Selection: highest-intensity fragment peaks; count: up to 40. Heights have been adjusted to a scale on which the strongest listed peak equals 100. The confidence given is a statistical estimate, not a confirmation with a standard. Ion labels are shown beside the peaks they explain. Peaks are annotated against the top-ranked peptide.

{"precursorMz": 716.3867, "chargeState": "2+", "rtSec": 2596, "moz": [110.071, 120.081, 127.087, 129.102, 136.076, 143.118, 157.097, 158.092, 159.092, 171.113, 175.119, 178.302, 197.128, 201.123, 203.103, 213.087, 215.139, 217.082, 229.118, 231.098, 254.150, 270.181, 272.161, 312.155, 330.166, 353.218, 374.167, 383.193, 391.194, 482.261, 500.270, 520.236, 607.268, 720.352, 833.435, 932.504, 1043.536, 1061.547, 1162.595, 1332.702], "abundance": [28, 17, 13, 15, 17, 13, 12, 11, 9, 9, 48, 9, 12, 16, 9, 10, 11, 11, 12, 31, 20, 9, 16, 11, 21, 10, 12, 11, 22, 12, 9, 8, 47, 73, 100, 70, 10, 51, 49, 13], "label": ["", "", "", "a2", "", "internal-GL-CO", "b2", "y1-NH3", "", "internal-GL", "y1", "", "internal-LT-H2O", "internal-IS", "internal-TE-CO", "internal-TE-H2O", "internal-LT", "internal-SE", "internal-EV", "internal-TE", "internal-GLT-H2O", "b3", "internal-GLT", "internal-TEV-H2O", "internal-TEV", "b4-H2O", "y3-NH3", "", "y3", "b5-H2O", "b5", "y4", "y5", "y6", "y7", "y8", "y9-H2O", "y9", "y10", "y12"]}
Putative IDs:
1. VGLTEVIISESER (99%)
Modified residues: none; Molecular formula: C61H106N16O23; Calculated mass: 1430.7617 Da; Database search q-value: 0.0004; Protein: Laminin subunit beta-1 (O3P69_007682, A0AAW0UY27); Position in protein: 1704-1716; Organism: Scylla paramamosain; Neutral mass: 1430.759 Da

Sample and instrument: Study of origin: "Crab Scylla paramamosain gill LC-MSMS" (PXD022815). The analysed material came from Scylla paramamosain. Proteins were proteolysed with trypsin. Acquisition: HCD on Orbitrap Fusion Lumos.